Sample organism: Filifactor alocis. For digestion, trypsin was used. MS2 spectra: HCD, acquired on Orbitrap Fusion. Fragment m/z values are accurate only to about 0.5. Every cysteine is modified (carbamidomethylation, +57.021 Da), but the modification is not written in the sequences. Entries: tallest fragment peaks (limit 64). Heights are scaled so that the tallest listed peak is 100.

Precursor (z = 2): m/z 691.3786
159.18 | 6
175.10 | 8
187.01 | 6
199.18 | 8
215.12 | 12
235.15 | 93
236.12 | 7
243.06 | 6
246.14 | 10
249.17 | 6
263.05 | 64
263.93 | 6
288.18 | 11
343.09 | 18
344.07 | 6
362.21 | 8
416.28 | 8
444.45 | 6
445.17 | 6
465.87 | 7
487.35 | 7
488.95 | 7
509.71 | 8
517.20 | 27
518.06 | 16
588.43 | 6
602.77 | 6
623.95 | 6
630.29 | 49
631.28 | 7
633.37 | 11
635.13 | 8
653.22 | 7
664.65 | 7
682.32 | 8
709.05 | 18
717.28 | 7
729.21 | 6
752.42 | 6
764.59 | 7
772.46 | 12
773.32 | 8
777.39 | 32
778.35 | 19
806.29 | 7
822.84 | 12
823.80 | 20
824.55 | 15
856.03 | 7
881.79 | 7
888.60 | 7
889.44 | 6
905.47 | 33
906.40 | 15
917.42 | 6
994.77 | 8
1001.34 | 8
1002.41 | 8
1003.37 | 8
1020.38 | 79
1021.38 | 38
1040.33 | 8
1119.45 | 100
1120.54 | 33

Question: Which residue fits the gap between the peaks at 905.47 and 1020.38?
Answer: Taking the difference yields 114.91, in agreement with aspartate (D), residue mass 115.03.

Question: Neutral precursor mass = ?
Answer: 1380.743 Da; that is (m/z − 1.00728) times 2.

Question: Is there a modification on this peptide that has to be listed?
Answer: No, none to report.

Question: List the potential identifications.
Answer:
- YVVDQFITQLR | secure, 99%

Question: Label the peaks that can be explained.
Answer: 175.10 y1 | 235.15 a2 | 263.05 b2 | 288.18 y2 | 362.21 b3 | 416.28 y3 | 517.20 y4 | 630.29 y5 | 631.28 y5 13C | 682.32 precursor-H2O++ | 752.42 b6 | 777.39 y6 | 778.35 y6 13C | 905.47 y7 | 906.40 y7 13C | 1020.38 y8 | 1021.38 y8 13C | 1119.45 y9 | 1120.54 y9 13C

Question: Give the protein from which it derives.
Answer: Uncharacterized protein (HMPREF0389_00008, D6GR05), residues 153 to 163.

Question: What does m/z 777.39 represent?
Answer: m/z 777.39 is due to y6, that is, the last 6 residues (FITQLR), charge 1+.

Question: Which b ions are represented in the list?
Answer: b2, b3 and b6.